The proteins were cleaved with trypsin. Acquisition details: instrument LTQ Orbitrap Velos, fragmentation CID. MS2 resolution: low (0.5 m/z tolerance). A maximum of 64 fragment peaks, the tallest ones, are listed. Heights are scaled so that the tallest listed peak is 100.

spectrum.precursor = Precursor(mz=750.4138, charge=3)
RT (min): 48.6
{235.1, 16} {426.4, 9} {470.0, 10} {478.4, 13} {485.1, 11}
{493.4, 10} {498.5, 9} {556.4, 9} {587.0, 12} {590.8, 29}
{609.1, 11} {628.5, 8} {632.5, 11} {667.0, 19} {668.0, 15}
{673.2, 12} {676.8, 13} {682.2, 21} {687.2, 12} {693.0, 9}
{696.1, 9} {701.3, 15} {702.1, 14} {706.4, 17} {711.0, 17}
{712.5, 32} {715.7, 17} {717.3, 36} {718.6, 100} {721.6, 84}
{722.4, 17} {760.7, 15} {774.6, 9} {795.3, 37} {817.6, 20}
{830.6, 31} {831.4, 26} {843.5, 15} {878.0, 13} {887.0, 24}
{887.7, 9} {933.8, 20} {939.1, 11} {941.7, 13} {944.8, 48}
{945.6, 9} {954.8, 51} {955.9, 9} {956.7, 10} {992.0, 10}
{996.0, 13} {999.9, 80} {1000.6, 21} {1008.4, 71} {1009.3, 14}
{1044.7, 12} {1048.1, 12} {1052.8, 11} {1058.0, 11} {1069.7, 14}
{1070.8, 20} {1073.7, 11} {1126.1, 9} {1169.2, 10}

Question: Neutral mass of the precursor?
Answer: From (m/z − 1.00728) × 3 we get 2248.220 Da.

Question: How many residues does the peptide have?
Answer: 21 residues in total.

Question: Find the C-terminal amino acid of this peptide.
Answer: Arginine, written R.

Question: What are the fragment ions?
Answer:
| m/z | ion |
|---|---|
| 632.5 | y6+ |
| 760.7 | y7+ +K |
| 817.6 | y8+ +G |
| 954.8 | y9+ +H |
| 1069.7 | y10+ +D |
| 682.2 | y13++ +GHV |
| 795.3 | y15++ +II |
| 830.6 | y16++ +A |
| 1008.4 | y19++ +QNL |
| 718.6 | y20+++ +H |
| 235.1 | b2+ +PH |
| 774.6 | b7+ |
| 717.3 | b13++ |
| 426.4 | y4-H2O+ |
| 955.9 | y9+ 13C |

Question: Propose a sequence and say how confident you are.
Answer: PHQNLAIIGHVDHGKSTLVGR (prob. 99%)

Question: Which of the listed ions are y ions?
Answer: y6, y7, y8, y9, y10, y13, y15, y16, y19 and y20.